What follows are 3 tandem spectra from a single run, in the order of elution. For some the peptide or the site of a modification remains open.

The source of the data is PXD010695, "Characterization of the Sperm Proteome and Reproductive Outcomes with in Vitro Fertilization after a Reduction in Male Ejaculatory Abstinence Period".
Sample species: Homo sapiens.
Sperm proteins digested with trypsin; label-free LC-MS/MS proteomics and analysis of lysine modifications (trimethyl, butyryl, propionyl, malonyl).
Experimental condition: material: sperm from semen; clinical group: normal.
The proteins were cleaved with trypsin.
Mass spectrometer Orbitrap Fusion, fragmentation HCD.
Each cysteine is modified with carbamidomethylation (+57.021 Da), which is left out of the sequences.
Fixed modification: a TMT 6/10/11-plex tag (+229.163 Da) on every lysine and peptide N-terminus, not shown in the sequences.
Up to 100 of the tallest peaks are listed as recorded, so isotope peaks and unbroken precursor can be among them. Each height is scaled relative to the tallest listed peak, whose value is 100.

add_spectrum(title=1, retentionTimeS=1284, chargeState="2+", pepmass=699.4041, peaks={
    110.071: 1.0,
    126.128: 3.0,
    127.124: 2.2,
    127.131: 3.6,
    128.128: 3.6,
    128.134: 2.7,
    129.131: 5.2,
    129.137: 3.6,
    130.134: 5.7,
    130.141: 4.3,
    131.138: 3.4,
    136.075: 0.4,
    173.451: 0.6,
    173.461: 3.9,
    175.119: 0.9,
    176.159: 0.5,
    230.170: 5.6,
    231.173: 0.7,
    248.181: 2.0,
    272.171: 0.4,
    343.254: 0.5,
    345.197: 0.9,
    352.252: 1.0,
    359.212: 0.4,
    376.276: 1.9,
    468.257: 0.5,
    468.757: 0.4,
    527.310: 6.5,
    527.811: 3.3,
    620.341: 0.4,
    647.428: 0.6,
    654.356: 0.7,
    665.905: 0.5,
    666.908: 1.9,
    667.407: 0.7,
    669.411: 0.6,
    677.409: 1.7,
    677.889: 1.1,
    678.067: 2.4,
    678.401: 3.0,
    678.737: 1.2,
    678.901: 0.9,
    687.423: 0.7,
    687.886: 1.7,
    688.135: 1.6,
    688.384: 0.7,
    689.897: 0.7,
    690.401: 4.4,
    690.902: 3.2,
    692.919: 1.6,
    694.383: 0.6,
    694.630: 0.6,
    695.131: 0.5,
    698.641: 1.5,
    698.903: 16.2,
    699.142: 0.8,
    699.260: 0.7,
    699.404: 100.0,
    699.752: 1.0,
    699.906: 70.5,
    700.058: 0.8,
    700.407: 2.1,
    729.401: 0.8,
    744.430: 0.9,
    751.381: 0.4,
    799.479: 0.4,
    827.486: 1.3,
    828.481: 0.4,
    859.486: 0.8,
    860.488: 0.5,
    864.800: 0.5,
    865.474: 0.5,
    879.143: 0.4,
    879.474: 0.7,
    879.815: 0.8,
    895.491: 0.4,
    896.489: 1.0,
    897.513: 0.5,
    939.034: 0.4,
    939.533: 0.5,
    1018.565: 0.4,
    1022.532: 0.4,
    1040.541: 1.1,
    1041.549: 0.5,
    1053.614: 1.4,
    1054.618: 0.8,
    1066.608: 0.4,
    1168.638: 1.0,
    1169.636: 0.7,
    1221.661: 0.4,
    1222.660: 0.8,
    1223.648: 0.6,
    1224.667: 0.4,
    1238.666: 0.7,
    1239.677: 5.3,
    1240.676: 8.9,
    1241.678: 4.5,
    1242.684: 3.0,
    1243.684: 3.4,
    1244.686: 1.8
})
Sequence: DGVVEITGK, carrying a sodium ion in place of a proton (+21.982 Da) at an undetermined site - 0.80; or something unlisted - 0.20
Assigned peaks:
- 376.276: y1
- 647.428: y4
- 1053.614: y8
- 527.310: y8++
- 345.197: b1
- 751.381: b5
- 1022.532: b8
- 690.401: precursor-H2O++
- 699.404: precursor++
- 230.170: cleaved tag
- 126.128: reporter ion
- 127.124: reporter ion
- 127.131: reporter ion
- 128.128: reporter ion
- 128.134: reporter ion
- 129.131: reporter ion
- 129.137: reporter ion
- 130.134: reporter ion
- 130.141: reporter ion
- 131.138: reporter ion
- 231.173: cleaved tag 13C
- 527.811: y8++ 13C
- 690.902: precursor-H2O++ 13C
- 699.906: precursor++ 13C
- 700.407: precursor++ 13C2
- 1054.618: y8 13C

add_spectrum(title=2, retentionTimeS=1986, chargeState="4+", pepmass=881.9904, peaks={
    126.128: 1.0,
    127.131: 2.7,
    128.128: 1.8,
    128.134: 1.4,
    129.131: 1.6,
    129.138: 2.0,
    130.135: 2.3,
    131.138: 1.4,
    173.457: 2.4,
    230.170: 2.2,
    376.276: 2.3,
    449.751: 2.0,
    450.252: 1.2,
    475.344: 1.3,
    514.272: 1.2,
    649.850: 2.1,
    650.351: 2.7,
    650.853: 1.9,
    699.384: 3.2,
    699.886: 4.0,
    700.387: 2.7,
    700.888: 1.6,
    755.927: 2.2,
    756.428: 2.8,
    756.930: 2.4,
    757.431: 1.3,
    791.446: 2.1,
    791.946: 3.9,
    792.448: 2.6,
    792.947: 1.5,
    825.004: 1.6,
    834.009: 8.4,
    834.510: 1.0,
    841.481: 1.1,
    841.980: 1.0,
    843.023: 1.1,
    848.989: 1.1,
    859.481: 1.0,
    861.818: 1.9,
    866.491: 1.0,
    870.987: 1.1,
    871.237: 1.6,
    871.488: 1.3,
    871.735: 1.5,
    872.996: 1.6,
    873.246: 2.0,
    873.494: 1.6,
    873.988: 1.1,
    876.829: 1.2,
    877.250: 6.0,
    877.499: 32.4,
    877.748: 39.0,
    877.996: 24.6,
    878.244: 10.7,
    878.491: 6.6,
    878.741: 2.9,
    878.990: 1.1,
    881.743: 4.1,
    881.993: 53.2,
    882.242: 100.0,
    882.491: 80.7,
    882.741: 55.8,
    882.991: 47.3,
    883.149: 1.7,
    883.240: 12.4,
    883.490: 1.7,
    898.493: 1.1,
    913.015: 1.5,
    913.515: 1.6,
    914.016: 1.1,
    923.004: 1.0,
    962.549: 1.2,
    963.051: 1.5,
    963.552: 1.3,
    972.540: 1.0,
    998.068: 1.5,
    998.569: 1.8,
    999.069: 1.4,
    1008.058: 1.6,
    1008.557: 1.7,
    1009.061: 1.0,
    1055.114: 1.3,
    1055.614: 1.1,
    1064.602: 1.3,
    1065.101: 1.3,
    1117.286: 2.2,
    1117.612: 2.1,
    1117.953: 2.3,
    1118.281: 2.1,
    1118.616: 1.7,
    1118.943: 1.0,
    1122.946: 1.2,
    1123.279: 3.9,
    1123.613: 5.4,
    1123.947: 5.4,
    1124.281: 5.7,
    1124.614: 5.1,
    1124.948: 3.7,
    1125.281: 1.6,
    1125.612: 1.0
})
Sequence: SVRPNDEVTAVLAVQTELKECMVVK plus a sodium ion in place of a proton (+21.982 Da), site not determined - 0.90
Assigned peaks:
- 376.276: y1
- 475.344: y2
- 923.004: y11++
- 972.540: y12++
- 1008.058: y13++
- 1064.602: y14++
- 898.493: b6
- 449.751: b6++
- 514.272: b7++
- 649.850: b10++
- 699.384: b11++
- 755.927: b12++
- 791.446: b13++
- 881.993: precursor++++
- 230.170: cleaved tag
- 126.128: reporter ion
- 127.131: reporter ion
- 128.128: reporter ion
- 128.134: reporter ion
- 129.131: reporter ion
- 129.138: reporter ion
- 130.135: reporter ion
- 131.138: reporter ion
- 450.252: b6++ 13C
- 650.351: b10++ 13C
- 650.853: b10++ 13C2
- 699.886: b11++ 13C
- 700.387: b11++ 13C2
- 700.888: b11++ 13C3
- 756.428: b12++ 13C
- 756.930: b12++ 13C2
- 757.431: b12++ 13C3
- 791.946: b13++ 13C
- 792.448: b13++ 13C2
- 792.947: b13++ 13C3
- 882.242: precursor++++ 13C
- 882.491: precursor++++ 13C2
- 882.741: precursor++++ 13C3
- 1008.557: y13++ 13C
- 1009.061: y13++ 13C2
- 1065.101: y14++ 13C

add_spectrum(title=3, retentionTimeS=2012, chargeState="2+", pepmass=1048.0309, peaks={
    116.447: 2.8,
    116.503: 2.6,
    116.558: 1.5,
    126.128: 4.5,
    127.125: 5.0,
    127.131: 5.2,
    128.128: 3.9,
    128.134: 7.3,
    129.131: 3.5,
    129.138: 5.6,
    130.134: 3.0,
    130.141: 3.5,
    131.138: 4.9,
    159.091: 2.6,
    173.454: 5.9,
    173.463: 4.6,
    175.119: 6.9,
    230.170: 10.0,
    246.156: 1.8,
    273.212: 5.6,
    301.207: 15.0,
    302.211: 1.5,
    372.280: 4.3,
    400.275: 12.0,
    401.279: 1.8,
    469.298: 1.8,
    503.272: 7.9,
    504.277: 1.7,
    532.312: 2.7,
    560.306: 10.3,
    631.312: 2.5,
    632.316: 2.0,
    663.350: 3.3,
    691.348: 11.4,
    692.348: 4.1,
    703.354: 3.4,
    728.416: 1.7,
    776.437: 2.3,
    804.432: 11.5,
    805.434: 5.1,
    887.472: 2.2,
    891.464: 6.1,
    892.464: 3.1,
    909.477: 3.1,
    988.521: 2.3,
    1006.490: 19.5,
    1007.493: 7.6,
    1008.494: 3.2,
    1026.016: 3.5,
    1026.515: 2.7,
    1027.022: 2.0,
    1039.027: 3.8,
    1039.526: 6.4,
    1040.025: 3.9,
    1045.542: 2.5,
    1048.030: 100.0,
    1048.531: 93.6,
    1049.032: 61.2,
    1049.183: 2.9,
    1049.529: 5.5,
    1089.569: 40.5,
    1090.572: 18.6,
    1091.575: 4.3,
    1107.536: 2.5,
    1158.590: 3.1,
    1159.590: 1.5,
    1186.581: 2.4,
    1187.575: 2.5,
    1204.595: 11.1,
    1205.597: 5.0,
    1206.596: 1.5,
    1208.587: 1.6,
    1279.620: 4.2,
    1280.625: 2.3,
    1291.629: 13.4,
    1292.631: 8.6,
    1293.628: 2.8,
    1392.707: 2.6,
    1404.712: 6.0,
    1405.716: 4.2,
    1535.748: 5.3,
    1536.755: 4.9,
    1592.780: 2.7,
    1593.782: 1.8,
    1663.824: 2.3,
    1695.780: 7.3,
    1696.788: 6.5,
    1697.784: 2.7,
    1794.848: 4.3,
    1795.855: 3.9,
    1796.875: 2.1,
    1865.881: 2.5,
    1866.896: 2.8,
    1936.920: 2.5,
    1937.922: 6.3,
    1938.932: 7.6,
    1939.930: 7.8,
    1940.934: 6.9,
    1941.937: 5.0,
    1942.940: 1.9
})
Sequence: AVCMLSN[Deamidated]TTAIAEAWAR - 0.99
Chemical formula: C87[13C]4H148N23[15N]O28S2; Monoisotopic mass: 2094.0441 Da; Intensity explained: 88%; Bonds covered: 15 of 16; Residues the ladder does not order: A12-E13
Assigned peaks:
- 175.119: y1
- 246.156: y2
- 503.272: y4
- 703.354: y6
- 887.472: y8
- 988.521: y9
- 1089.569: y10
- 1204.595: y11
- 1291.629: y12
- 1404.712: y13
- 1535.748: y14
- 1695.780: y15
- 1794.848: y16
- 301.207: b1
- 400.275: b2
- 560.306: b3
- 691.348: b4
- 804.432: b5
- 891.464: b6
- 1006.490: b7
- 1107.536: b8
- 1208.587: b9
- 1279.620: b10
- 1392.707: b11
- 1592.780: b13
- 1663.824: b14
- 1186.581: y11-H2O
- 1187.575: y11-NH3
- 273.212: a1
- 372.280: a2
- 532.312: a3
- 663.350: a4
- 776.437: a5
- 1039.027: precursor-H2O++
- 1039.526: precursor-NH3++
- 1048.030: precursor++
- 159.091: imm. W
- 230.170: cleaved tag
- 126.128: reporter ion
- 127.125: reporter ion
- 127.131: reporter ion
- 128.128: reporter ion
- 128.134: reporter ion
- 129.131: reporter ion
- 129.138: reporter ion
- 130.134: reporter ion
- 130.141: reporter ion
- 131.138: reporter ion
- 302.211: b1 13C
- 401.279: b2 13C
- 504.277: y4 13C
- 692.348: b4 13C
- 805.434: b5 13C
- 892.464: b6 13C
- 1007.493: b7 13C
- 1008.494: b7 13C2
- 1040.025: precursor-NH3++ 13C
- 1048.531: precursor++ 13C
- 1049.032: precursor++ 13C2
- 1049.529: precursor++ 13C3
- 1090.572: y10 13C
- 1091.575: y10 13C2
- 1205.597: y11 13C
- 1206.596: y11 13C2
- 1280.625: b10 13C
- 1292.631: y12 13C
- 1293.628: y12 13C2
- 1405.716: y13 13C
- 1536.755: y14 13C
- 1593.782: b13 13C
- 1696.788: y15 13C
- 1697.784: y15 13C2
- 1795.855: y16 13C